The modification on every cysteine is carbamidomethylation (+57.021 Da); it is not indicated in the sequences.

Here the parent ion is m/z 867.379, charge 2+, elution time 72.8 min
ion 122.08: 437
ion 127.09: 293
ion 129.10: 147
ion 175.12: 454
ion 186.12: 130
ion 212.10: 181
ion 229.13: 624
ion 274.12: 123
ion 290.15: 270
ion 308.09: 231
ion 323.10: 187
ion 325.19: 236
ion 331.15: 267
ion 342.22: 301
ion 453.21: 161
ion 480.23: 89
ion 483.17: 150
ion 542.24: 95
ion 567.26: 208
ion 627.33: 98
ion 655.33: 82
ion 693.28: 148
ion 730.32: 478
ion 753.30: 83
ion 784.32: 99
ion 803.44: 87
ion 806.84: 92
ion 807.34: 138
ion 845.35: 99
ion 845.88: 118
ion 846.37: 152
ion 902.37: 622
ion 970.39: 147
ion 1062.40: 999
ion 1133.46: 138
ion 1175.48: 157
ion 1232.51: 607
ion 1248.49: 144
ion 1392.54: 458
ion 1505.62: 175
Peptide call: GK(carb)LCGLCGDYNYDR (confidence 0.45) or (carb)-GKLCGLCGDYNYDR (confidence 0.40)
Observed mass: 1732.743 Da
Matched peaks for the first candidate: 1062.40: y8, 229.13: b2, 902.37: y7, 1232.51: y10, 730.32: y5, 1392.54: y11, 175.12: y1, 342.22: b3, 290.15: y2, 331.15: internal LCG, 325.19: b3-NH3, 567.26: y4, 212.10: b2-NH3, 1505.62: y12, 453.21: y3, 1175.48: y9, 274.12: internal LC, 845.35: y6, 542.24: b5-NH3, 655.33: b6-NH3

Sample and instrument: Organisms in this study: Ixodes scapularis and Oryctolagus cuniculus. Conditions of this sample: extract: urea protein extract, trypsin digest. Protein digestion was performed with trypsin. The spectra were recorded on Q Exactive HF.